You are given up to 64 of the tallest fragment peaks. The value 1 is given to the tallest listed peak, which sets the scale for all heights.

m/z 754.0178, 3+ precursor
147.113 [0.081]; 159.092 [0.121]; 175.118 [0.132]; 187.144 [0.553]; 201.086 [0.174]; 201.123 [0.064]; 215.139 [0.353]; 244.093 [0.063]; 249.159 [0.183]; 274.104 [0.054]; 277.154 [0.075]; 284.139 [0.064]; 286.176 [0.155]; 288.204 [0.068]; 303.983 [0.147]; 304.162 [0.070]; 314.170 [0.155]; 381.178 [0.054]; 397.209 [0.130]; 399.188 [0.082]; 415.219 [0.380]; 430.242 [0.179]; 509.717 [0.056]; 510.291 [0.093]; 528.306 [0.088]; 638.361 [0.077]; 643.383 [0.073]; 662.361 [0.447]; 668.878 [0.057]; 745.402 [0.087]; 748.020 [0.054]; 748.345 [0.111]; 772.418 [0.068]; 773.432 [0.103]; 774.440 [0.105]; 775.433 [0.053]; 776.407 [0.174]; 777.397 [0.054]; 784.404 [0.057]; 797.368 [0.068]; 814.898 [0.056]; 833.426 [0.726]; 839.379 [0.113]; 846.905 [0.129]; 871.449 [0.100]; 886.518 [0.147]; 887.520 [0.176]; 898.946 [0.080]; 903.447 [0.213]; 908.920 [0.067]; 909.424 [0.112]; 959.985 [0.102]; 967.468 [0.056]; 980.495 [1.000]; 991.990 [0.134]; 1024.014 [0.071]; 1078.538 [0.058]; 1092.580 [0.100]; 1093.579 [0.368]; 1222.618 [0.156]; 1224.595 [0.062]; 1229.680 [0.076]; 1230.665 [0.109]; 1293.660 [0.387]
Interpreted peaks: 147.11 y1 +K, 430.24 y3 +PW, 1224.60 y9, 908.92 y13^2, 244.09 b2 +QD, 509.72 b8-H2O^2, 748.02 precursor-H2O^3, 748.35 precursor-NH3^3, 159.09 immonium W, 909.42 y13^2 isotope
Candidate: QDSIYYEHFYNELQPWK (very likely, 90%)
Mods: none
Formula: C107H142N24O31
Theoretical neutral mass: 2259.0273 Da
Precursor mass error: +1.9 ppm
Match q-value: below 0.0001
Source protein: Protein O-glucosyltransferase 2 (POGLUT2, A0AAA9SME9)
Neutral mass: 2259.032 Da
Likely also present: TIAEIFGNPNYLR, charge 2, m/z 754.40; its peaks: 175.12 y1, 215.14 b2, 286.18 b3, 288.20 y2, 415.22 b4, 528.31 b5, 662.36 y5, 776.41 y6, 833.43 y7, 980.50 y8, 1093.58 y9, 1222.62 y10, 1293.66 y11

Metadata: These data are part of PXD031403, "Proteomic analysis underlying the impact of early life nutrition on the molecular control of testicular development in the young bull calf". Source organism: Bos taurus. Digestion was done with trypsin. Mass spectrometer: Q Exactive. Fragmentation method: HCD.